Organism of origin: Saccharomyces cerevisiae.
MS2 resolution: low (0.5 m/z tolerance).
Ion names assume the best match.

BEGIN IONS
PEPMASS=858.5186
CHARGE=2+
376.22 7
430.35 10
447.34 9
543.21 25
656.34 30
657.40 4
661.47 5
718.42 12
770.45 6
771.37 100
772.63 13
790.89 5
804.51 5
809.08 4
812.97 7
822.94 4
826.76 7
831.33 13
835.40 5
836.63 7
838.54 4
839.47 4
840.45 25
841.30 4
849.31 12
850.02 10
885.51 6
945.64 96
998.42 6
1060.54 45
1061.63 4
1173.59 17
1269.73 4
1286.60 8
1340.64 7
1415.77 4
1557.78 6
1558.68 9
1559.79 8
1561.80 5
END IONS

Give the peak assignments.
y1 +K(tmt) at 376.22 | y2 +A at 447.34 | y7 at 1060.54 | y8 +I at 1173.59 | y9 +K(gg) at 1415.77 | b2 +(tmt)-AK(gg) at 543.21 | b3 +I at 656.34 | b8 at 1269.73 | b9 +A at 1340.64 | y2-NH3 at 430.35 | precursor-H2O^2 at 849.31 | b3+i at 657.40 | y7+i at 1061.63

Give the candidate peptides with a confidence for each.
1. (tmt)-AK(gg)ILEEIEAK(tmt), probability 98%